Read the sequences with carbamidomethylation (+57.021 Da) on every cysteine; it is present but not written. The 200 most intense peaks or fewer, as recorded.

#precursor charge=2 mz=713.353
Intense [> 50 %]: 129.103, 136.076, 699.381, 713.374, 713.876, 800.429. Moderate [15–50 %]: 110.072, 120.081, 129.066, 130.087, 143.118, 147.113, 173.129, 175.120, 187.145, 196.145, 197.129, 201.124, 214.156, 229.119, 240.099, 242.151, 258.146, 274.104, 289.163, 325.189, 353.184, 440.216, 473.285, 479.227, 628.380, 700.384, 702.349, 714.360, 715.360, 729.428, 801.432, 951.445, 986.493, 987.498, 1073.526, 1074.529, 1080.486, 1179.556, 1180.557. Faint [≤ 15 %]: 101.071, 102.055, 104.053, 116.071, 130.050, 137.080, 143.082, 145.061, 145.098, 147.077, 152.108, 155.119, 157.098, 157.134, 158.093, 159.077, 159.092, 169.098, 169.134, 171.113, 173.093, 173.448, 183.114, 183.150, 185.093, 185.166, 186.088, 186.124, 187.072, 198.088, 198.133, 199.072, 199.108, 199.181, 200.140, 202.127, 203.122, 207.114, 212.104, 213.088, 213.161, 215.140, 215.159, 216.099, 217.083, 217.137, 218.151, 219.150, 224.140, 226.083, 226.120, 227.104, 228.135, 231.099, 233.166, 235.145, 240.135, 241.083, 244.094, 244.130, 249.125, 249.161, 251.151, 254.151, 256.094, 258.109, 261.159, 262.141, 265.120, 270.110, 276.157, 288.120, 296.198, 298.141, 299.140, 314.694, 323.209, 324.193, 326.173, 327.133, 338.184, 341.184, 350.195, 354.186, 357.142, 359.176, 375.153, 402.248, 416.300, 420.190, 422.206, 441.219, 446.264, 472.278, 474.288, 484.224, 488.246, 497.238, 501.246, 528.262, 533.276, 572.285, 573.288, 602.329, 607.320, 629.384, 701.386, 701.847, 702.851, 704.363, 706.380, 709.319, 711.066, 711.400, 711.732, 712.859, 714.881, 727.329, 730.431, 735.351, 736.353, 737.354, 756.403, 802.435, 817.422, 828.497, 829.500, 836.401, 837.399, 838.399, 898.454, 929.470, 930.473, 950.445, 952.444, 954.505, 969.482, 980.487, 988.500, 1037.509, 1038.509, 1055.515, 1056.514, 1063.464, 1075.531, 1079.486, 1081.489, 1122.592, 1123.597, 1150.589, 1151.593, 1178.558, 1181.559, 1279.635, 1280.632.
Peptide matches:
1. (-17.03)-QQISGETPEAINR - 0.99
Modifications: cyclisation to pyroglutamate on the N-terminus; Molecular formula: C59H96N18O23; Theoretical neutral mass: 1424.6896 Da; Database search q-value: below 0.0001; Precursor neutral mass: 1424.691 Da; Order taken from the database: Q1-Q2
Peak labels: imm(Q) = 101.071 | imm(E) = 102.055 | y(1)-NH3 = 158.093 | y(1) = 175.120 | a(2) = 212.104 | b(2) = 240.099 | internal-ISG-H2O = 240.135 | internal-SGE-H2O = 256.094 | internal-ISG = 258.146 | internal-GET-H2O = 270.110 | internal-SGE = 274.104 | internal-GET = 288.120 | y(2) = 289.163 | internal-PEA = 298.141 | a(3) = 325.189 | y(6)²⁺ = 350.195 | b(3) = 353.184 | b(3) M+1 = 354.186 | internal-SGET = 375.153 | y(3) = 402.248 | b(4)-H2O = 422.206 | b(4) = 440.216 | b(4) M+1 = 441.219 | y(4) = 473.285 | y(4) M+1 = 474.288 | b(5)-H2O = 479.227 | b(5) = 497.238 | y(10)-H2O²⁺ = 528.262 | y(5) = 602.329 | y(6) = 699.381 | y(6) M+1 = 700.384 | y(6) M+2 = 701.386 | b(7)-H2O = 709.319 | b(7) = 727.329 | y(7) = 800.429 | y(7) M+1 = 801.432 | y(7) M+2 = 802.435 | y(8) = 929.470 | y(8) M+1 = 930.473 | y(9) = 986.493 | y(9) M+1 = 987.498 | y(9) M+2 = 988.500 | y(10)-H2O = 1055.515 | y(10)-H2O M+1 = 1056.514 | y(10) = 1073.526 | y(10) M+1 = 1074.529 | y(10) M+2 = 1075.531

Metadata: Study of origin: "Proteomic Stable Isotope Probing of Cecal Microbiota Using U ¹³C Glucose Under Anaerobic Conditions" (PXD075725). Experimental condition: organism: mouse cecal microbiota; treatment: 100% U-13C glucose labelling; medium: deoxygenated M9 medium with 0.3 g/L sodium thioglycolate; setting: anaerobic incubation. Peptides were generated by digestion with trypsin. Mass spectrometer: Orbitrap Fusion Lumos. Fragmentation method: HCD.